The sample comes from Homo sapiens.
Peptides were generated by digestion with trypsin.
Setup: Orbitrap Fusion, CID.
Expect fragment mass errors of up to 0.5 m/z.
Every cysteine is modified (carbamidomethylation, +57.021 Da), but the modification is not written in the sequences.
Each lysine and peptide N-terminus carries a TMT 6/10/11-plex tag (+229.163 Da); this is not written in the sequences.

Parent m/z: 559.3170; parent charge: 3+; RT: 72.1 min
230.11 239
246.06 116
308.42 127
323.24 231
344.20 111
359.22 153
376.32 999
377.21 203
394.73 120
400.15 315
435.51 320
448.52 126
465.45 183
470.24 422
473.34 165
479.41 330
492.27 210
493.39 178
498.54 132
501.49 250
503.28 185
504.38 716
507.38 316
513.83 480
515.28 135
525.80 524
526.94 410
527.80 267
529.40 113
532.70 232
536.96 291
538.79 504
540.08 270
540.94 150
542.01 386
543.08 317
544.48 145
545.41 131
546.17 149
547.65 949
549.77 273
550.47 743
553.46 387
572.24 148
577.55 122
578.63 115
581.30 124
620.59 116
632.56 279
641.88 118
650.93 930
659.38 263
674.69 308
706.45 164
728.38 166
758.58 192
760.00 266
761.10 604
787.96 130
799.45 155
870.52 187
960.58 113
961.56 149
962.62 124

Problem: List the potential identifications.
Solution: GAQELAASSQQK
Estimated probability: 99%

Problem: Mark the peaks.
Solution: 376.32 (y1); 504.38 (y2); 632.56 (y3); 728.38 (b5); 799.45 (b6); 400.15 (b6++); 870.52 (b7); 479.41 (b8++); 650.93 (b11++); 513.83 (b9-H2O++); 553.46 (parent-H2O+++); 377.21 (y1 isotope)

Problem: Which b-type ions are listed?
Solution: b5, b6, b7, b8 and b11.

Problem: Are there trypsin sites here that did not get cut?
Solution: None present.